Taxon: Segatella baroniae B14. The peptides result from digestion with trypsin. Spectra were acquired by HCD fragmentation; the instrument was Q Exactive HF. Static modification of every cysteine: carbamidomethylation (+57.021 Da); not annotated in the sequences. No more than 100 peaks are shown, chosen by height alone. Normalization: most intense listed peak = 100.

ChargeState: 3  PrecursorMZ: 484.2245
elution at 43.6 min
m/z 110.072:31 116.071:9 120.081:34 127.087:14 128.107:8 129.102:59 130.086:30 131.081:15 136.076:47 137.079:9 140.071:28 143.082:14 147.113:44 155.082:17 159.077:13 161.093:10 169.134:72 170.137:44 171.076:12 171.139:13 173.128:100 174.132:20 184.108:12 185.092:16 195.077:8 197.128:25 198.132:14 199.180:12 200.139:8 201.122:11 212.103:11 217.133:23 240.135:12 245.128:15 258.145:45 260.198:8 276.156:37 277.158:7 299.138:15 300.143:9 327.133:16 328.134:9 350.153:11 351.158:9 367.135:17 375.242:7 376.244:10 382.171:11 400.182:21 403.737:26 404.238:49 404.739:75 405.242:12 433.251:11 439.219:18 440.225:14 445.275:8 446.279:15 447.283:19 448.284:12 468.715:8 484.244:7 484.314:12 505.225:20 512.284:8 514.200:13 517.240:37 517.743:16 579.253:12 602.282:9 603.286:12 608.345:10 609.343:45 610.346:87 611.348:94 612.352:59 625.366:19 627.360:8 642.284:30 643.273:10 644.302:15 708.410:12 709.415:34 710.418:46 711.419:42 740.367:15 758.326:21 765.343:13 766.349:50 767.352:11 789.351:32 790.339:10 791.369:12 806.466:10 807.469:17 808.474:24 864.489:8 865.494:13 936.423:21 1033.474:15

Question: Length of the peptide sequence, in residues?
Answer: It has 12 residues.

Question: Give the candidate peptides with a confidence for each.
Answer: QTSTPFFHNDEK
Conf.: near certain

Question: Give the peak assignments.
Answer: 110.072: immonium H | 120.081: immonium F | 129.102: y1-H2O | 130.086: y1-NH3 | 147.113: y1 | 212.103: b2-H2O | 258.145: y2-H2O | 276.156: y2 | 277.158: y2 iso1 | 299.138: b3-H2O | 367.135: int(HND) | 400.182: b4-H2O | 468.715: y7²⁺ | 505.225: y4 | 517.240: y8²⁺ | 517.743: y8²⁺ iso1 | 579.253: b10-H2O²⁺ | 642.284: y5 | 644.302: b6-H2O | 758.326: int(PFFHND) | 789.351: y6 | 791.369: b7-H2O | 936.423: y7 | 1033.474: y8